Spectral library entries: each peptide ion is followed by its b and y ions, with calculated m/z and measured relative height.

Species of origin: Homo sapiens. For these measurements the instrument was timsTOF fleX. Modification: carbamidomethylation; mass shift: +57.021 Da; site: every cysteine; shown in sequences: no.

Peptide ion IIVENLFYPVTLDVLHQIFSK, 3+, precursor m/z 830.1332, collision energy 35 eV
326.2438|31.5 (b3)
455.2864|43.1 (b4)
569.3293|35.4 (b5)
622.3559|30.0 (y5)
650.8666|6.9 (y11²⁺)
682.4134|43.1 (b6)
748.9272|45.4 (y13²⁺)
759.4161|48.5 (y6)
829.4818|42.3 (b7)
830.4589|50.8 (y14²⁺)
872.4988|53.1 (y7)
903.9931|100.0 (y15²⁺)
934.0219|30.0 (b16²⁺)
960.5351|6.9 (y16²⁺)
971.5673|8.5 (y8)
992.5452|35.4 (b8)
1017.5566|31.5 (y17²⁺)
1082.0779|56.9 (y18²⁺)
1086.5942|23.8 (y9)
1131.6121|66.9 (y19²⁺)
1496.8472|21.5 (y13)

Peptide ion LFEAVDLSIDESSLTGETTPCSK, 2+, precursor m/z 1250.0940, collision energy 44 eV
491.2282|54.7 (y4)
560.3079|100.0 (b5)
675.3348|54.7 (b6)
693.3236|98.4 (y6)
875.4509|65.6 (b8)
879.3876|28.1 (y8)
980.4354|73.4 (y9)
988.5350|65.6 (b9)
1093.5194|32.8 (y10)
1396.6261|51.6 (y13)

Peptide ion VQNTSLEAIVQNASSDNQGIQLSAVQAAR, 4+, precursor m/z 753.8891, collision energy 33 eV
175.1190|11.4 (y1)
445.2518|53.2 (y4)
530.2569|16.5 (b5)
615.3573|69.6 (y6)
621.3517|100.0 (y12²⁺)
702.3893|78.5 (y7)
772.3835|48.1 (b7)
815.4734|25.3 (y8)
822.9186|82.3 (y16²⁺)
843.4207|62.0 (b8)
943.5320|11.4 (y9)
956.5048|26.6 (b9)
1055.5731|30.4 (b10)

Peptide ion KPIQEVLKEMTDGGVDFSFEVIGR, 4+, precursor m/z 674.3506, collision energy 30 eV
345.2245|41.4 (y3)
444.2929|51.9 (y4)
573.3355|62.5 (y5)
695.4086|64.4 (b6)
706.8763|54.8 (b12²⁺)
720.4039|63.5 (y6)
735.3871|53.9 (b13²⁺)
763.8978|62.5 (b14²⁺)
807.4359|83.6 (y7)
808.4927|9.6 (b7)
813.4320|100.0 (b15²⁺)
870.9455|76.9 (b16²⁺)
944.4797|50.0 (b17²⁺)
954.5043|80.8 (y8)
987.9957|42.3 (b18²⁺)
1000.4933|47.1 (y18²⁺)
1061.5299|26.0 (b19²⁺)
1069.5312|33.6 (y9)

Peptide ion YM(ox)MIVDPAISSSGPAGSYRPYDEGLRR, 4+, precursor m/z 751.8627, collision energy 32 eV
311.1060|48.2 (b2)
442.1465|100.0 (b3)
501.3256|13.2 (y4)
555.2305|59.0 (b4)
630.3682|10.8 (y5)
654.2990|55.4 (b5)
734.8682|86.8 (y12²⁺)
745.3951|69.9 (y6)
769.3259|72.3 (b6)
890.9399|51.8 (y16²⁺)
908.4584|28.9 (y7)
934.4559|95.2 (y17²⁺)
937.4158|49.4 (b8)
977.9719|65.1 (y18²⁺)
1034.5139|90.4 (y19²⁺)
1050.4999|45.8 (b9)
1118.5588|50.6 (y21²⁺)